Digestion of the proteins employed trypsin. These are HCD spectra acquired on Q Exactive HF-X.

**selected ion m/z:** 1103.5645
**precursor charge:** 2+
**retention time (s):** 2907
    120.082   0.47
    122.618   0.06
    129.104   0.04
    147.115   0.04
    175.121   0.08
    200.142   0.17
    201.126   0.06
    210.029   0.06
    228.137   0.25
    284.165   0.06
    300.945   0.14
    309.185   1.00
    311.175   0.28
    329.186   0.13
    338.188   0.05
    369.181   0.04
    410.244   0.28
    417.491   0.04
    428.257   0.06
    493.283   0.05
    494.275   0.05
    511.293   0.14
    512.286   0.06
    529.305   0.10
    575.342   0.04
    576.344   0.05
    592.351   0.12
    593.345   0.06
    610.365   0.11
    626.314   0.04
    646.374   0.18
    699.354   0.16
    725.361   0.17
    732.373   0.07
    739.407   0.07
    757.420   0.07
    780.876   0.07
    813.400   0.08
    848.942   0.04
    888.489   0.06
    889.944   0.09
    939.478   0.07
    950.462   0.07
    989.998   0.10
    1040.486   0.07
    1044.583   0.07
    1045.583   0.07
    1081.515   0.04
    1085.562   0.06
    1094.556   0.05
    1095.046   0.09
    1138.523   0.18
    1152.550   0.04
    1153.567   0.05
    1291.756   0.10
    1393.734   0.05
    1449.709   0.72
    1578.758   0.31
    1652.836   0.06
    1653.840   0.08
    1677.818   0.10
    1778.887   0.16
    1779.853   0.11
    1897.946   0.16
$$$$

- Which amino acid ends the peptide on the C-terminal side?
  It is arginine (R).

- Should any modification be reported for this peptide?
  No modifications to list.

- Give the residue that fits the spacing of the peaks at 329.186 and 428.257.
  Difference 99.071, in line with valine (V) (residue mass 99.068).

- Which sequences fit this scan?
  NITVTVEPTIGMHNPTYYR, confident

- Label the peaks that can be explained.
  175.121 y1, 338.188 y2, 699.354 y5, 813.400 y6, 950.462 y7, 1138.523 y9, 626.314 y10++, 1449.709 y12, 725.361 y12++, 1578.758 y13, 1677.818 y14, 1778.887 y15, 889.944 y15++, 939.478 y16++, 989.998 y17++, 228.137 b2, 329.186 b3, 428.257 b4, 529.305 b5, 757.420 b7, 1393.734 b13, 780.876 y13-H2O++, 311.175 b3-H2O, 410.244 b4-H2O, 511.293 b5-H2O, 610.365 b6-H2O, 739.407 b7-H2O, 200.142 a2, 1094.556 parent-H2O++, 1095.046 parent-NH3++, 201.126 int. TV

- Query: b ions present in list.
  b2, b3, b4, b5, b7 and b13.

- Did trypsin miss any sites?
  Missed sites: 0.

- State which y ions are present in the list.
  y1, y2, y5, y6, y7, y9, y10, y12, y13, y14, y15, y16 and y17.

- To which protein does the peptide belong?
  23S rRNA (Uracil(1939)-C(5))-methyltransferase RlmD (rlmD, A0AB35FXE6, Leuconostoc gelidum), residues 114 to 132.